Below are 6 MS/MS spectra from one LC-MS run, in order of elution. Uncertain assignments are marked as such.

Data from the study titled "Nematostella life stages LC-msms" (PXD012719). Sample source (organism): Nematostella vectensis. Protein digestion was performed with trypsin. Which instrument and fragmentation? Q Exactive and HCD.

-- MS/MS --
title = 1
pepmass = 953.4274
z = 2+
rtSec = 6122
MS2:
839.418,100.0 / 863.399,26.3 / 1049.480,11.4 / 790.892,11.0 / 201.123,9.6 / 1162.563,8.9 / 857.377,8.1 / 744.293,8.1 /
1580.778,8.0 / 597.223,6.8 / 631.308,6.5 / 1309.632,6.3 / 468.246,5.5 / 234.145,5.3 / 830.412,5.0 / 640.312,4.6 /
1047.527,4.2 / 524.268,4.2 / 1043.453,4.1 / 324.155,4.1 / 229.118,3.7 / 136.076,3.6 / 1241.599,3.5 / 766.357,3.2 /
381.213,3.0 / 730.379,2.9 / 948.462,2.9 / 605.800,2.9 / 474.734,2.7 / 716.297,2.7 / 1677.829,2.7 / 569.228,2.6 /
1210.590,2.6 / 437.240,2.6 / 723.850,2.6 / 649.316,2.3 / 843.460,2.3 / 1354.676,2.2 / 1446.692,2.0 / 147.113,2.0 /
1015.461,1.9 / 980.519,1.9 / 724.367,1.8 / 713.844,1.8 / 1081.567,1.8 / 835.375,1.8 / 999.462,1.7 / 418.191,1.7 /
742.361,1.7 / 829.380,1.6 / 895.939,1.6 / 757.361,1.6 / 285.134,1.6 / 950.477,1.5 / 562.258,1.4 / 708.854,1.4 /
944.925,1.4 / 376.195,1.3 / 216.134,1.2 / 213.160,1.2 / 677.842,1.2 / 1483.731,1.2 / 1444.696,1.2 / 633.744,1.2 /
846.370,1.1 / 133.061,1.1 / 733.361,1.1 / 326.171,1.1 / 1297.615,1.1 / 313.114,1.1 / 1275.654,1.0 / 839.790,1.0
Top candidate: DNTEHFLWPGFGENSR
ID confidence: secure
Lower-ranked matches: -
Molecular formula: C85H116N24O27; Share of listed intensity explained: 28%
Annotated peaks: 376.195 y3 +NSR, 562.258 y5 +GE, 863.399 y8 +PGF, 1049.480 y9 +W, 1162.563 y10 +L, 1309.632 y11 +F, 1446.692 y12 +H, 723.850 y12 2+, 597.223 b5, 744.293 b6 +F, 857.377 b7 +L, 1043.453 b8 +W, 846.370 y8-NH3, 313.114 b3-H2O, 569.228 a5, 716.297 a6, 829.380 a7, 1015.461 a8

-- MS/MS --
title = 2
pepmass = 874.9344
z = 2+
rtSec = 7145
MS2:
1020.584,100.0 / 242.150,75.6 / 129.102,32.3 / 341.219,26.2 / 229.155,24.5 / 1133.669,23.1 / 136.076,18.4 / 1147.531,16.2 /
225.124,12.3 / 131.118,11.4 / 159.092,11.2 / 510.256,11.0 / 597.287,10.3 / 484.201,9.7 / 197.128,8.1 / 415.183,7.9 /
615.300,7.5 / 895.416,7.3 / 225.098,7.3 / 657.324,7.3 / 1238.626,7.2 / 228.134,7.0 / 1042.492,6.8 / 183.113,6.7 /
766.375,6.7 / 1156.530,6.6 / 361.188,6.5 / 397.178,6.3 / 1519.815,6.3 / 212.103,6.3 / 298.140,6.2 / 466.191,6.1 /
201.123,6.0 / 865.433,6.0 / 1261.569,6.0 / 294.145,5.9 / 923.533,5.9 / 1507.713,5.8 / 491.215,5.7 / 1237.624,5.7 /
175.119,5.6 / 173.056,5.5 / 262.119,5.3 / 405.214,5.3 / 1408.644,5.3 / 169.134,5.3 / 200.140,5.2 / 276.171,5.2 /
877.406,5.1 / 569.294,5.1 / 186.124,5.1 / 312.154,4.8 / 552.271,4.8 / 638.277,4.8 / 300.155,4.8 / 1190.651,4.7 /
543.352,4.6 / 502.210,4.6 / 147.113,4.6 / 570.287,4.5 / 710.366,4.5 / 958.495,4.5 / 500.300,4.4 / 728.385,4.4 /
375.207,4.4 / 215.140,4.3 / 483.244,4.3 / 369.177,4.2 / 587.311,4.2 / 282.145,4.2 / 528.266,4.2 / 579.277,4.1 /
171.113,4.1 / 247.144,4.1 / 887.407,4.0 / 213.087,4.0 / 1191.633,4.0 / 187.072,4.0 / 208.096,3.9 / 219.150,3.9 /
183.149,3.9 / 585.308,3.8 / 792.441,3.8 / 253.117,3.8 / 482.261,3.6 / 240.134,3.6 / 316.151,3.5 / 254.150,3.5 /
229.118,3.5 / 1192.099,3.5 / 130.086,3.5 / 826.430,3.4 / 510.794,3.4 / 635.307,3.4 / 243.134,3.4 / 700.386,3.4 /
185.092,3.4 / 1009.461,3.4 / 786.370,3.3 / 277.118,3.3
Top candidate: IQVFNPYTEFKEFS
ID confidence: secure
Lower-ranked matches: -
Molecular formula: C84H117N17O24; Share of listed intensity explained: 28%
Annotated peaks: 253.117 y2 +FS, 510.256 y4 +KE, 657.324 y5 +F, 786.370 y6 +E, 887.407 y7 +T, 1147.531 y9 +PY, 1261.569 y10 +N, 1408.644 y11 +F, 1507.713 y12 +V, 242.150 b2 +IQ, 341.219 b3 +V, 225.124 b2-NH3, 585.308 b5-NH3, 361.188 internal-VFN, 405.214 internal-EFK, 491.215 internal-PYTE, 766.375 internal-PYTEFK, 136.076 imm Y

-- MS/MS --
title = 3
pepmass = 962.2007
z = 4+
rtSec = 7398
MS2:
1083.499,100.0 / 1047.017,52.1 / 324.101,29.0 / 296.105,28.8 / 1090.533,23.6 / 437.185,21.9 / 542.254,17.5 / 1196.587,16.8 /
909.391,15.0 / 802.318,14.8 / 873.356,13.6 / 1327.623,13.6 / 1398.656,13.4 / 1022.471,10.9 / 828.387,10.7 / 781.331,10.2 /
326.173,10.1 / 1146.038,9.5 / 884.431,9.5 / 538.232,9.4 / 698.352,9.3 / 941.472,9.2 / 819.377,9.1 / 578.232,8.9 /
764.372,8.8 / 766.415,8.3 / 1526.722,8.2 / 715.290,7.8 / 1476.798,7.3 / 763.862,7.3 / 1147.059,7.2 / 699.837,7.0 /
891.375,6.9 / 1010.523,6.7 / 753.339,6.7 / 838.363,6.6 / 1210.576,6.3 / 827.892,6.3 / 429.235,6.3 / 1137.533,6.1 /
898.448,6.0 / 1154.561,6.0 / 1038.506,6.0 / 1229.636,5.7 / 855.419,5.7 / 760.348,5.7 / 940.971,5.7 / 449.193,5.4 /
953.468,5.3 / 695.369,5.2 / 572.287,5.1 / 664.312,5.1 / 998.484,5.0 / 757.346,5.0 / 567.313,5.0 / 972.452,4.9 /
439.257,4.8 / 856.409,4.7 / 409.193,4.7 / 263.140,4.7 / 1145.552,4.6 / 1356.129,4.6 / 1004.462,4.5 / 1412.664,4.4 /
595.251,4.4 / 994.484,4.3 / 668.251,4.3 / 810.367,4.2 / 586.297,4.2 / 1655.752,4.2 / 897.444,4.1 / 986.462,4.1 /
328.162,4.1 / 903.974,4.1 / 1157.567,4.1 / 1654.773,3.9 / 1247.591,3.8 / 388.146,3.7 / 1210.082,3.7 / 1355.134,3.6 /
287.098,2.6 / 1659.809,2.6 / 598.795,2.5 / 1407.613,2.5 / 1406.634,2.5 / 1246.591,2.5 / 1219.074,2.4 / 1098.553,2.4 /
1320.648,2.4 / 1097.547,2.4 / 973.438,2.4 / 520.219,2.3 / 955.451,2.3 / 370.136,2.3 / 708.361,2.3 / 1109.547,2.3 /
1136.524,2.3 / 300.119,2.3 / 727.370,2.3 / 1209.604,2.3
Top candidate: C[+57.0215]YITGWGAINGDTQQSPDILQQAMLPIASHENC[+57.0215]R via the M+1 peak
ID confidence: favoured
Lower-ranked matches: C[+57.0215]YITGWGAIN[+0.9840]GDTQQSPDILQQAMLPIASHENC[+57.0215]R (outside chance)
The 1 Da shift has two readings: isotope or deamidation.
Annotated peaks for the first candidate: 449.193 y3 +NC[+57.0215]R, 578.232 y4 +E, 715.290 y5 +H, 802.318 y6 +S, 873.356 y7 +A, 986.462 y8 +I, 1083.499 y9 +P, 542.254 y9 2+, 1196.587 y10 +L, 598.795 y10 2+, 1327.623 y11 +M, 664.312 y11 2+, 1398.656 y12 +A, 699.837 y12 2+, 1526.722 y13 +Q, 763.862 y13 2+, 1654.773 y14 +Q, 827.892 y14 2+, 884.431 y15 2+ +L, 940.971 y16 2+ +I, 998.484 y17 2+ +D, 1047.017 y18 2+ +P, 698.352 y18 3+, 1090.533 y19 2+ +S, 727.370 y19 3+, 1154.561 y20 2+ +Q, 1355.134 y24 2+, 324.101 b2 +C[+57.0215]Y, 437.185 b3 +I, 538.232 b4 +T, 595.251 b5 +G, 781.331 b6 +W, 838.363 b7 +G, 909.391 b8 +A, 1022.471 b9 +I, 1136.524 b10 +N, 819.377 y14-NH3 2+, 1038.506 y18-NH3 2+, 1145.552 y20-H2O 2+, 1146.038 y20-NH3 2+, 1209.604 y21-H2O 2+, 1210.082 y21-NH3 2+, 520.219 b4-H2O, 891.375 b8-H2O, 1004.462 b9-H2O, 296.105 a2, 409.193 a3, 753.339 a6, 994.484 a9, 287.098 internal-NGD, 300.119 internal-SPD, 326.173 internal-PDI, 328.162 internal-QQA, 388.146 internal-NGDT, 439.257 internal-PDIL, 567.313 internal-PDILQ, 695.369 internal-PDILQQ, 828.387 y14 2+ isotope, 941.472 y16 2+ isotope, 1137.533 b10 isotope, 1210.576 y21-NH3 2+ isotope

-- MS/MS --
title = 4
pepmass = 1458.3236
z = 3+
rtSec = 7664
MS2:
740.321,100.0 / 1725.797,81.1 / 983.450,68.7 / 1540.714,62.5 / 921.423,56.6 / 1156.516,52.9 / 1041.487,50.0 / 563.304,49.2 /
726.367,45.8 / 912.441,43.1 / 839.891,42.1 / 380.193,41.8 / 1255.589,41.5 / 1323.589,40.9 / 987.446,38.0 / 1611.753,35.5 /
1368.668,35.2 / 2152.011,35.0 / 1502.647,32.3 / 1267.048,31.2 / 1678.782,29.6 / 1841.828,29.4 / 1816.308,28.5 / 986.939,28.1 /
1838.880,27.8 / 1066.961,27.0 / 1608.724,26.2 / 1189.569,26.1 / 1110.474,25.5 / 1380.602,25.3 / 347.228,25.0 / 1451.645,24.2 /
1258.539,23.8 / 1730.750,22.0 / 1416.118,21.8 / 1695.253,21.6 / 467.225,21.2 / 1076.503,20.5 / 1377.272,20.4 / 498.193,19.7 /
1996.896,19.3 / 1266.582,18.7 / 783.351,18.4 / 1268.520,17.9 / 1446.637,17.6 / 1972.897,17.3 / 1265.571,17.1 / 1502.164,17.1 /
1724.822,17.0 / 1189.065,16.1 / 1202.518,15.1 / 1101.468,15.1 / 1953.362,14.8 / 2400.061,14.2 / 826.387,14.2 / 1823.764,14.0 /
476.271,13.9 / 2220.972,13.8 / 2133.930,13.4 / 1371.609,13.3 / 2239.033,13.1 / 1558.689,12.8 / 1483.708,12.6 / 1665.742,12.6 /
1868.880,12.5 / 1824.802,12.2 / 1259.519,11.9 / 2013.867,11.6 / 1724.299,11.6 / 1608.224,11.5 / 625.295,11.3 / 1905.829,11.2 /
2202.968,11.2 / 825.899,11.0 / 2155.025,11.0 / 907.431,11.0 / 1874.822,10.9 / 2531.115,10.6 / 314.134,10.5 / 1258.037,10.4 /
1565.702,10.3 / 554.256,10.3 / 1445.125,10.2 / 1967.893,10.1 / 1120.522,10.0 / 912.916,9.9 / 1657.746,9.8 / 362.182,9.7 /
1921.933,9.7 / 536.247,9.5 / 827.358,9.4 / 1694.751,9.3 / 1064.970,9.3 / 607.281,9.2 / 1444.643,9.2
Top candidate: LEHSSADSRPGQGENLYMC[+57.0215]SPSEINAGDIVDEWYSEISK via the M+2 peak
ID confidence: secure
Lower-ranked matches: -
Molecular formula: C185H280N50O69S2; Share of listed intensity explained: 76%
Annotated peaks: 347.228 y3 +ISK, 476.271 y4 +E, 563.304 y5 +S, 726.367 y6 +Y, 912.441 y7 +W, 1041.487 y8 +E, 1156.516 y9 +D, 1255.589 y10 +V, 1368.668 y11 +I, 1483.708 y12 +D, 1540.714 y13 +G, 1611.753 y14 +A, 1725.797 y15 +N, 1838.880 y16 +I, 2152.011 y19 +PSE, 1076.503 y19 2+, 2239.033 y20 +S, 1694.751 y30 2+, 1816.308 y32 2+ +SR, 380.193 b3 +LEH, 467.225 b4 +S, 554.256 b5 +S, 625.295 b6 +A, 740.321 b7 +D, 827.358 b8 +S, 983.450 b9 +R, 1451.645 b14, 1565.702 b15 +N, 783.351 b15 2+, 1678.782 b16 +L, 839.891 b16 2+, 1841.828 b17 +Y, 921.423 b17 2+, 1972.897 b18 +M, 986.939 b18 2+, 1066.961 b19 2+ +C[+57.0215], 1110.474 b20 2+ +S, 1202.518 b22 2+ +PS, 1267.048 b23 2+ +E, 1323.589 b24 2+ +I, 1380.602 b25 2+ +N, 1416.118 b26 2+ +A, 1444.643 b27 2+ +G, 1558.689 b29 2+ +DI, 1608.224 b30 2+ +V, 1665.742 b31 2+ +D, 1608.724 y28-H2O 2+, 362.182 b3-H2O, 536.247 b5-H2O, 607.281 b6-H2O, 1824.802 b17-NH3, 912.916 b17-NH3 2+, 1101.468 b20-H2O 2+, 1258.037 b23-H2O 2+, 1258.539 b23-NH3 2+, 1371.609 b25-H2O 2+, 314.134 internal-PSE, 987.446 b18 2+ isotope, 1695.253 y30 2+ isotope

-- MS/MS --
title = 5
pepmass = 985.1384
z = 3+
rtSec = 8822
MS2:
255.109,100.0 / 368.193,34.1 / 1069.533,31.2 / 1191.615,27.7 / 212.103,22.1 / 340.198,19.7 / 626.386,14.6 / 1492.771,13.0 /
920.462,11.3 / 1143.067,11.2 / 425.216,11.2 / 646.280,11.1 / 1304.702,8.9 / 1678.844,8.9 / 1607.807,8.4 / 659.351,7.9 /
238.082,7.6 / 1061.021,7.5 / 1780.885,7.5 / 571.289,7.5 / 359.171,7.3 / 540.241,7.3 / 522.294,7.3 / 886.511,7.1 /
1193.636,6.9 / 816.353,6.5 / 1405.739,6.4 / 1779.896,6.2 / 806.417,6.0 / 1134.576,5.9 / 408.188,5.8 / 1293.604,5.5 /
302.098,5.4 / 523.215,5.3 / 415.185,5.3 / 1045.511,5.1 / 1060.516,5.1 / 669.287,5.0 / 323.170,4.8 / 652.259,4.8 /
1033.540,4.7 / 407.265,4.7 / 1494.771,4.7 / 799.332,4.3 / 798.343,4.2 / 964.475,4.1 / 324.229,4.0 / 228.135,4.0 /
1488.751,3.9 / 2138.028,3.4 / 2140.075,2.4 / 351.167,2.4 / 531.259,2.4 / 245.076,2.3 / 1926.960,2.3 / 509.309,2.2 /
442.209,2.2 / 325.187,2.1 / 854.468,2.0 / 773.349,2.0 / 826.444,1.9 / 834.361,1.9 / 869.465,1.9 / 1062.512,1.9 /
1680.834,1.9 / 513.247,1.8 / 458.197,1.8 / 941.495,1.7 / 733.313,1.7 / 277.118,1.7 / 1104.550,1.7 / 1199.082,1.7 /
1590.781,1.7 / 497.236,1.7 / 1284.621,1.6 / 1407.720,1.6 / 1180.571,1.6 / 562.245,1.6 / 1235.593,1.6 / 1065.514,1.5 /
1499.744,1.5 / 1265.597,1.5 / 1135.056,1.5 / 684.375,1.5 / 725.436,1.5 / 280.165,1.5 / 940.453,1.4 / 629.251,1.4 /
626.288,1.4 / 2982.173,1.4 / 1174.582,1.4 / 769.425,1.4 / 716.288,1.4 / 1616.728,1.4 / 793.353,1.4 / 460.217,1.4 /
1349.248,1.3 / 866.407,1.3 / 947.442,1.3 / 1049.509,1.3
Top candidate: [+43.0058]-PNLGDEFPNFTADSTIGTINFHDFIK
ID confidence: uncertain
Lower-ranked matches: -
Annotated peaks: 407.265 y3 +FIK, 522.294 y4 +D, 659.351 y5 +H, 806.417 y6 +F, 920.462 y7 +N, 1033.540 y8 +I, 1191.615 y10 +GT, 1304.702 y11 +I, 1405.739 y12 +T, 1492.771 y13 +S, 1607.807 y14 +D, 1678.844 y15 +A, 1779.896 y16 +T, 1926.960 y17 +F, 1069.533 y19 2+ +PN, 1143.067 y20 2+ +F, 1293.604 y23 2+ +GDE, 255.109 b2 +[+43.0058]-PN, 368.193 b3 +L, 425.216 b4 +G, 540.241 b5 +D, 669.287 b6 +E, 816.353 b7 +F, 1174.582 y10-NH3, 1590.781 y14-NH3, 1060.516 y19-H2O 2+, 1061.021 y19-NH3 2+, 1199.082 y21-NH3 2+, 1284.621 y23-H2O 2+, 238.082 b2-NH3, 351.167 b3-NH3, 408.188 b4-NH3, 523.215 b5-NH3, 652.259 b6-NH3, 798.343 b7-H2O, 799.332 b7-NH3, 340.198 a3, 212.103 internal-PN, 228.135 internal-NL, 245.076 internal-DE, 277.118 internal-EF, 302.098 internal-GDE, 359.171 internal-FPN, 415.185 internal-LGDE, 460.217 internal-PNFT, 513.247 internal-HDFI, 531.259 internal-PNFTA, 646.280 internal-PNFTAD, 1780.885 y16 isotope

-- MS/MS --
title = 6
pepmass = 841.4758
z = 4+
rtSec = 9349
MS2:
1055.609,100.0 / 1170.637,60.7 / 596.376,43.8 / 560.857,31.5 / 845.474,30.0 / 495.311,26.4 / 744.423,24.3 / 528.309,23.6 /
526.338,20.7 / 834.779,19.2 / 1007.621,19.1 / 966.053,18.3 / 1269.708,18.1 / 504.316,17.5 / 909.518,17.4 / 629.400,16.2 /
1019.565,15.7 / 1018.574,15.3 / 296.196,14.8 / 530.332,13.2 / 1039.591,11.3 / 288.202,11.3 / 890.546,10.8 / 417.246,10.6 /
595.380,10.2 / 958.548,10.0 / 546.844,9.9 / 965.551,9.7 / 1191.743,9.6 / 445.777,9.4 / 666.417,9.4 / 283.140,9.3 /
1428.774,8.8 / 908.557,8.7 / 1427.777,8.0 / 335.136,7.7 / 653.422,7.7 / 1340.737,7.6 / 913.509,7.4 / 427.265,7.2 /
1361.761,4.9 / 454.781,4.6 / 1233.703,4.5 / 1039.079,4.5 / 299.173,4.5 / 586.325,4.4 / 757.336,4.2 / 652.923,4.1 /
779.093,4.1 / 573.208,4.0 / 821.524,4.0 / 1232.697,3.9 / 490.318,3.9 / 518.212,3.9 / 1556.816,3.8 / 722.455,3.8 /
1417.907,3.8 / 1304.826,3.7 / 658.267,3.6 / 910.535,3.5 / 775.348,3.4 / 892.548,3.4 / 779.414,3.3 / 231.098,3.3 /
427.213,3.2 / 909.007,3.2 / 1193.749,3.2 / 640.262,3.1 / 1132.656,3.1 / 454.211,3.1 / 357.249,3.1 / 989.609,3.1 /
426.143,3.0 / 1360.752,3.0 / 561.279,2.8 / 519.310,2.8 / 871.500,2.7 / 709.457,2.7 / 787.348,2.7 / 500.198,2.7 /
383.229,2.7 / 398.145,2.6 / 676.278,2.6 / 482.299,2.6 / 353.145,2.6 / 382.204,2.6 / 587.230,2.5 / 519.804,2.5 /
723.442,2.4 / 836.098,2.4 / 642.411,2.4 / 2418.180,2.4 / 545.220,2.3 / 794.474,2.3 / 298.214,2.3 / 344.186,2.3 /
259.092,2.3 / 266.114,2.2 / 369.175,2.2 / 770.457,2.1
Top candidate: LANKVPVVSVIAILGTTEESAVDPLTDVIELR via the M+1 peak
ID confidence: secure
Lower-ranked matches: -
Molecular formula: C150H257N37O49; Share of listed intensity explained: 69%
Annotated peaks: 288.202 y2 +LR, 417.246 y3 +E, 530.332 y4 +I, 629.400 y5 +V, 744.423 y6 +D, 845.474 y7 +T, 958.548 y8 +L, 1055.609 y9 +P, 528.309 y9 2+, 1170.637 y10 +D, 1269.708 y11 +V, 1340.737 y12 +A, 1427.777 y13 +S, 1556.816 y14 +E, 299.173 b3 +LAN, 427.265 b4 +K, 526.338 b5 +V, 722.455 b7 +PV, 821.524 b8 +V, 908.557 b9 +S, 454.781 b9 2+, 1007.621 b10 +V, 504.316 b10 2+, 560.857 b11 2+ +I, 1191.743 b12 +A, 596.376 b12 2+, 1304.826 b13 +I, 652.923 b13 2+, 1417.907 b14 +L, 709.457 b14 2+, 519.310 y9-H2O 2+, 890.546 b9-H2O, 445.777 b9-H2O 2+, 989.609 b10-H2O, 495.311 b10-H2O 2+, 231.098 internal-TE, 259.092 internal-EE, 296.196 internal-VPV, 298.214 internal-IAI, 383.229 internal-PVVS, 482.299 internal-PVVSV, 595.380 internal-PVVSVI, 653.422 b13 2+ isotope, 1428.774 y13 isotope